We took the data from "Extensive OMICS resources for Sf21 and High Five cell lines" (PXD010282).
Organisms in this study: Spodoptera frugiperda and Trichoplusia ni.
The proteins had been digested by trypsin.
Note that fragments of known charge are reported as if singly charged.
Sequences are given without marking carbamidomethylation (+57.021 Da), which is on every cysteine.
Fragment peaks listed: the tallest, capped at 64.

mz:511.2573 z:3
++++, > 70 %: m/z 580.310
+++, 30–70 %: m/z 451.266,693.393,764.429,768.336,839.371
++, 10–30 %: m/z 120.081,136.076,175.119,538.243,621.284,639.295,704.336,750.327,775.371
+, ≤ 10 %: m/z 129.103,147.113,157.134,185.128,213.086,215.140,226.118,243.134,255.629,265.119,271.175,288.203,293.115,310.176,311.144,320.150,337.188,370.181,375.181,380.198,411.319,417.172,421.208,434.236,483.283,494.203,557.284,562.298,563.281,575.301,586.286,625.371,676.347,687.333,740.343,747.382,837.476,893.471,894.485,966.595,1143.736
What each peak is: 175.119: y(1), 288.203: y(2), 451.266: y(3), 580.310: y(4), 693.393: y(5), 764.429: y(6), 893.471: y(7), 375.181: b(3), 538.243: b(4), 639.295: b(5), 320.150: b(5)^2, 768.336: b(6), 839.371: b(7), 271.175: y(2)-NH3, 434.236: y(3)-NH3, 562.298: y(4)-H2O, 563.281: y(4)-NH3, 621.284: b(5)-H2O, 311.144: b(5)-H2O^2, 704.336: b(6)-CH4SO, 750.327: b(6)-H2O, 775.371: b(7)-CH4SO, 740.343: a(6), 157.134: internal-AI-CO, 185.128: internal-AI, 215.140: internal-IE-CO, 243.134: internal-IE, 265.119: internal-YT, 293.115: internal-EY, 136.076: immonium Y
Interpretation: RM(ox)AYTEAIEYLR
Est. probability: 99%
Modified residues: oxidation on M2; Calculated mass: 1530.7501 Da; Precursor mass error: +0.0 ppm; Matched intensity: 85%; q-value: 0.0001; Measured neutral mass: 1530.750 Da